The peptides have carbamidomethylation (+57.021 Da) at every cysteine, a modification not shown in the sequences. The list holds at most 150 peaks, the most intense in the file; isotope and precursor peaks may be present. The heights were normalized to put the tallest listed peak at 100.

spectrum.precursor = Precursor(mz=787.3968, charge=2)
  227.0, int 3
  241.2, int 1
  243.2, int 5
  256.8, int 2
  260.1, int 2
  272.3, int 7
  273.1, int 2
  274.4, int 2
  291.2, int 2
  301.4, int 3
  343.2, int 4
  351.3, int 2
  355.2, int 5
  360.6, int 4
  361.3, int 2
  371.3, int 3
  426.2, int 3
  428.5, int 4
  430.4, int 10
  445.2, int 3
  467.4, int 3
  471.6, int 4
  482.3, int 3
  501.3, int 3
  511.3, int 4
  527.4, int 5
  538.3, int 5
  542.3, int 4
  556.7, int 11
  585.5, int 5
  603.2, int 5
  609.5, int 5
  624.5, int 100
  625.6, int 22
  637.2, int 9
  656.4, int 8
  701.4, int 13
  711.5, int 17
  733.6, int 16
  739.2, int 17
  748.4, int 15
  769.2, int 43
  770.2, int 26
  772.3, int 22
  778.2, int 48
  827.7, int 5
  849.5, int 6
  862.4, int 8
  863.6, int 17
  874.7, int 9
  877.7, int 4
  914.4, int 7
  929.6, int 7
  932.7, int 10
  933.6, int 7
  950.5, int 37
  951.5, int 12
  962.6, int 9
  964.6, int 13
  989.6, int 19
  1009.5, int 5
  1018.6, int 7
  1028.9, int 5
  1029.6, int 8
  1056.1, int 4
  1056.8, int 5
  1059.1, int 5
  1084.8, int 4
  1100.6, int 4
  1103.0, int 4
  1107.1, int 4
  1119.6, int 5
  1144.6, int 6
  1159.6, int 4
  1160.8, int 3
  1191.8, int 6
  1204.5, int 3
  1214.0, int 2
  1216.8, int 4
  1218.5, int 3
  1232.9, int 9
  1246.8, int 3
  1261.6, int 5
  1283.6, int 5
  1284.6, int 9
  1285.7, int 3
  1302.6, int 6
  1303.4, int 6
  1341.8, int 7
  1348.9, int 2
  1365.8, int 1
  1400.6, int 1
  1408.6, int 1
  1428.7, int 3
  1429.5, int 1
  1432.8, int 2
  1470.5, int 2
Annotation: 272.3 -> y2; 343.2 -> y3; 430.4 -> y4; 527.4 -> y5; 585.5 -> b6; 624.5 -> y6; 625.6 -> y6 iso1; 711.5 -> y7; 778.2 -> precursor-H2O++; 863.6 -> b8; 874.7 -> y8; 932.7 -> b9-H2O; 933.6 -> b9-H2O iso1; 950.5 -> b9; 951.5 -> b9 iso1; 989.6 -> y9; 1029.6 -> b10-H2O; 1144.6 -> b11; 1302.6 -> b13
ID: (+42.01)-ALSTGLDYSPPSAPR (confidence 0.90)
Modified residues: acetylation on the N-terminus
Error: +0.4 ppm
Explained intensity: 43%
Backbone bonds with an ion: 8 of 14
From protein: Ataxin-1 (ATXN1, P54253)
Residues: 80-94
Organism: Homo sapiens
Residues whose order the peaks leave open: A1-L6, P14-R15

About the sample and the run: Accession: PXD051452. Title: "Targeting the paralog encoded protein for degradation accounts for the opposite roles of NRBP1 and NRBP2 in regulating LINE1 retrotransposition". organism=Homo sapiens. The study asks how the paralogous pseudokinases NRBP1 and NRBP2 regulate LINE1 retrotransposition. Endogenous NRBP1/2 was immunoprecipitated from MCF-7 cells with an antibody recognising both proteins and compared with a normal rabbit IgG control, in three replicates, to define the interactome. Sample conditions: strain: MCF-7; material: cells; extract: immunoprecipitate, in-gel trypsin digest. Digestion: trypsin. Low-resolution MS/MS; allow 0.5 m/z on fragment masses.